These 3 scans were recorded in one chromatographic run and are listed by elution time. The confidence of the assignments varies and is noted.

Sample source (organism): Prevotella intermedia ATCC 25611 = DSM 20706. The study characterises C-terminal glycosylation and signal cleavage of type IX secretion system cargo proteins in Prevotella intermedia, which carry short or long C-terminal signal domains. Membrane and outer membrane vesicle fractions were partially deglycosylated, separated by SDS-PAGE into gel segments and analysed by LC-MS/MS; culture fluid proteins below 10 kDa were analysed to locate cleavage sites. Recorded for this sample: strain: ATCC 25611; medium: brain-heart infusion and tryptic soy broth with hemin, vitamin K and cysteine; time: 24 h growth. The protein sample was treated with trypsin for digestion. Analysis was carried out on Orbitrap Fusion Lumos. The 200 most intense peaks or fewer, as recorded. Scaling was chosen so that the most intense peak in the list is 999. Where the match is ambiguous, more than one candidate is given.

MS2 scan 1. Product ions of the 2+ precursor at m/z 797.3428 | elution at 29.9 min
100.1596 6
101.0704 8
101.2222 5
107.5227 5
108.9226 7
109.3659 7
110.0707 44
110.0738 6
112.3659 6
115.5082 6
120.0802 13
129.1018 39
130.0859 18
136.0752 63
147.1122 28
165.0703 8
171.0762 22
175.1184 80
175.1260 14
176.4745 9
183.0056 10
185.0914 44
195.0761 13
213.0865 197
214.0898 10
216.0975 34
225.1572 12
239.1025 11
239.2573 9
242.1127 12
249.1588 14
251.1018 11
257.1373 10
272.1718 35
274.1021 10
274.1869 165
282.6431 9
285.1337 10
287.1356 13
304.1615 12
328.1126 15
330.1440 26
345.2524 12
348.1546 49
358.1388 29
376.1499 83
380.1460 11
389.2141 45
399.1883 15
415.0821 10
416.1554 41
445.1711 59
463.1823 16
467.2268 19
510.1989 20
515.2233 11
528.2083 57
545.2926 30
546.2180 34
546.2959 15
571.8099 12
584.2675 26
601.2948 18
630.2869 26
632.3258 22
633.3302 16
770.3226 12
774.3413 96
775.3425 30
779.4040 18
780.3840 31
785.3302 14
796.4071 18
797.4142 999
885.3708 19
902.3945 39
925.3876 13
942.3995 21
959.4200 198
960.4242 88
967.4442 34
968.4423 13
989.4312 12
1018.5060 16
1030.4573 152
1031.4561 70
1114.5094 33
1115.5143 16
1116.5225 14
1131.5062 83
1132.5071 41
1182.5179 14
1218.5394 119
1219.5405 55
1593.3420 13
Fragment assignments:
- y1+, 175.1184
- y2+, 304.1615
- y3+, 467.2268
- y4+, 630.2869
- y6+, 774.3413
- y7+, 902.3945
- y8+, 959.4200
- y9+, 1030.4573
- y10+, 1131.5062
- y11+, 1218.5394
- b2+, 213.0865
- b3+, 376.1499
- b4+, 463.1823
- y2-NH3+, 287.1356
- y7-NH3+, 885.3708
- y8-NH3+, 942.3995
- b2-H2O+, 195.0761
- b3-H2O+, 358.1388
- b4-H2O+, 445.1711
- b5-H2O+, 546.2180
- a2+, 185.0914
- a3+, 348.1546
- int. YS, 251.1018
- Q immonium, 101.0704
- Y immonium, 136.0752
- b2+ iso1, 214.0898
- y6+ iso1, 775.3425
- y8+ iso1, 960.4242
- y9+ iso1, 1031.4561
- y10+ iso1, 1132.5071
- y11+ iso1, 1219.5405
Best candidate: (+26)-EGYSTAGQGSYYER - probable
Calculated monoisotopic mass: 1592.6743 Da; Precursor mass error: -2.0 ppm; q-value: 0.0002; Observed mass: 1592.671 Da

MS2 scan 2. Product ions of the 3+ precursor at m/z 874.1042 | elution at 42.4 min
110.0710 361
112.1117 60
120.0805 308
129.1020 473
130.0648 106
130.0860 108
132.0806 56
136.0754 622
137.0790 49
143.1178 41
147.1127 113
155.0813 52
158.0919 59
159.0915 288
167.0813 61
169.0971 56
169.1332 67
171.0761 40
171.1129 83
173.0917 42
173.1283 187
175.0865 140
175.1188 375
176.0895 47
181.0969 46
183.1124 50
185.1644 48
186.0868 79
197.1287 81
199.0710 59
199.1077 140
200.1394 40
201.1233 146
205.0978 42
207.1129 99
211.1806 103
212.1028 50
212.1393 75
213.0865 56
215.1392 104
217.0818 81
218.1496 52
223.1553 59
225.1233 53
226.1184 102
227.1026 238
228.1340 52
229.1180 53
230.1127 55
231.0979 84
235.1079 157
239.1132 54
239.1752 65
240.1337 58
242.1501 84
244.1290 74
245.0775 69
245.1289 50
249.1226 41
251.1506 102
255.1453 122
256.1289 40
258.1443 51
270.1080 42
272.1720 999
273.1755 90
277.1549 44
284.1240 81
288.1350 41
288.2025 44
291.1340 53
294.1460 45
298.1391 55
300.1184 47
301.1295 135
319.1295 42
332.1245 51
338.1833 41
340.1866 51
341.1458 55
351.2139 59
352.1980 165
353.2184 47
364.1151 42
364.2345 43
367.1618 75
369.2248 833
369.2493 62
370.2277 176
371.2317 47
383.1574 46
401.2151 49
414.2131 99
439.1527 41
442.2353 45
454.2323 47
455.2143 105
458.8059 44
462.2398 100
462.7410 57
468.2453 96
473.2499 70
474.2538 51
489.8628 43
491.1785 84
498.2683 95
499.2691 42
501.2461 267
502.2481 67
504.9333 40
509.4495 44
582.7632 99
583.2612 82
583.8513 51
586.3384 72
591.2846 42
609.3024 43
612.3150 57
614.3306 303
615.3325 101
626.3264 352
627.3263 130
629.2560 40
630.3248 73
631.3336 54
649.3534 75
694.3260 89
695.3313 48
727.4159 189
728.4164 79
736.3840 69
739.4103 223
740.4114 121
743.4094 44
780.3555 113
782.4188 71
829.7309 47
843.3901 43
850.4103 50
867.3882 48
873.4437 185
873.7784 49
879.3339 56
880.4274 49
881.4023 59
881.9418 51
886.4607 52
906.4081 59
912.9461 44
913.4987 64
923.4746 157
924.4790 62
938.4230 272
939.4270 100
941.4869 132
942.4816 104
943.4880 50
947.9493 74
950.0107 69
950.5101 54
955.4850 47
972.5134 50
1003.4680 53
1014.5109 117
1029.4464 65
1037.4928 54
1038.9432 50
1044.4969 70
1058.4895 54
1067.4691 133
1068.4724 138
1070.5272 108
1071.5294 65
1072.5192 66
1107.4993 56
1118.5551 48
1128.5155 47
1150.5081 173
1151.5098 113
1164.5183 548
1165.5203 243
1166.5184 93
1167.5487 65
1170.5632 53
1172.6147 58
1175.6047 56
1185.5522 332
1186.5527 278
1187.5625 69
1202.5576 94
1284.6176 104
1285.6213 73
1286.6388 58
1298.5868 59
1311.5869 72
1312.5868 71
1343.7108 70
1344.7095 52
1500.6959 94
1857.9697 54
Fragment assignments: none
Best candidate: no reliable match
Observed mass: 2619.291 Da

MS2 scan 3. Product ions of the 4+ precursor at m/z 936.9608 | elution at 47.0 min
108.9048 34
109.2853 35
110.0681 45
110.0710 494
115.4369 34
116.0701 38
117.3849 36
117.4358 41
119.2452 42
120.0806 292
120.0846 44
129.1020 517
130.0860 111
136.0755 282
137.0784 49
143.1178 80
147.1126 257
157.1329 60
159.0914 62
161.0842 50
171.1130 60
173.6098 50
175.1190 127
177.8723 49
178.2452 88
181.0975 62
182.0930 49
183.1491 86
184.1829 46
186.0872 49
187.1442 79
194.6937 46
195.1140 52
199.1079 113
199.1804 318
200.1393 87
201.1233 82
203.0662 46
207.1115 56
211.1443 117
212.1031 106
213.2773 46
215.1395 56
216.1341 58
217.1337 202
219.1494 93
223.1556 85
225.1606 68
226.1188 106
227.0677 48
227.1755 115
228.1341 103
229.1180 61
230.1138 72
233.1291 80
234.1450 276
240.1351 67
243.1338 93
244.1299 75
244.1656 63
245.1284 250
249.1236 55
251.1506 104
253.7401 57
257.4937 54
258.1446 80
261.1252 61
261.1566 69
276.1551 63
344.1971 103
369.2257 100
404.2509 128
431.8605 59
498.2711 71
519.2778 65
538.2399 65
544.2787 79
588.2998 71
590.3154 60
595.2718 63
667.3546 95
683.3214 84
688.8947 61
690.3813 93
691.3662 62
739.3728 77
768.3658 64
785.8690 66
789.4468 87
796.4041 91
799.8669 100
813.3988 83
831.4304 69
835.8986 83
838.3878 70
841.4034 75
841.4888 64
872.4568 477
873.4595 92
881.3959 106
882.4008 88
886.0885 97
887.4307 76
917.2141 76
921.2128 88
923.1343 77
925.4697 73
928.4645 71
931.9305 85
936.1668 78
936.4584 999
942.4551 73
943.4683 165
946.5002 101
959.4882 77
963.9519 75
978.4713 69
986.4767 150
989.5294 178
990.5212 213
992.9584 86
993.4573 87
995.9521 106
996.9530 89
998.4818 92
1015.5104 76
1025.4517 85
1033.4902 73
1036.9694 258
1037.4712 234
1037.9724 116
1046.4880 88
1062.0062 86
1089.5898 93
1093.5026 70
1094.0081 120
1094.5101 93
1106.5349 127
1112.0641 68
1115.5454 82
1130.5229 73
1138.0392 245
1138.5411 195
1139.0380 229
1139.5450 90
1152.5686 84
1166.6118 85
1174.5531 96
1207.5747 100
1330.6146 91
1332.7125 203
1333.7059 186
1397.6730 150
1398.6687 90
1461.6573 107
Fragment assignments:
- y1+, 147.1126
- y2+, 234.1450
- y4+, 404.2509
- y7+, 690.3813
- y8+, 789.4468
- y10+, 989.5294
- y13+, 1332.7125
- b2+, 227.1755
- b11+, 1461.6573
- b12++, 799.8669
- b13++, 881.3959
- b18++, 1138.0392
- b21+++, 886.0885
- y1-H2O+, 129.1020
- y1-NH3+, 130.0860
- y2-H2O+, 216.1341
- b16-H2O++, 1036.9694
- b17-H2O++, 1093.5026
- b17-NH3++, 1094.0081
- a2+, 199.1804
- int. GIS-H2O, 240.1351
- int. GIS, 258.1446
- int. PFV, 344.1971
- int. PFVAE, 544.2787
- int. RHWD, 595.2718
- H immonium, 110.0710
- F immonium, 120.0806
- Y immonium, 136.0755
- W immonium, 159.0914
- Y immonium iso1, 137.0784
- b16-H2O++ iso1, 1037.4712
- b16-H2O++ iso2, 1037.9724
- b17-NH3++ iso1, 1094.5101
- b18++ iso1, 1138.5411
- b18++ iso2, 1139.0380
- b18++ iso3, 1139.5450
- y13+ iso1, 1333.7059
Best candidate: LITDM(ox)NYRHWDHYVETIAHPFVAEVTANGISK picked at isotope +1 - favoured; or LITDM(ox)NYRHWDHYVETIAHPFVAEVTAN(deam)GISK - outside chance
A deamidated peptide is hard to tell from a heavier isotope of the unmodified one.
Observed mass: 3743.814 Da (M+1 peak)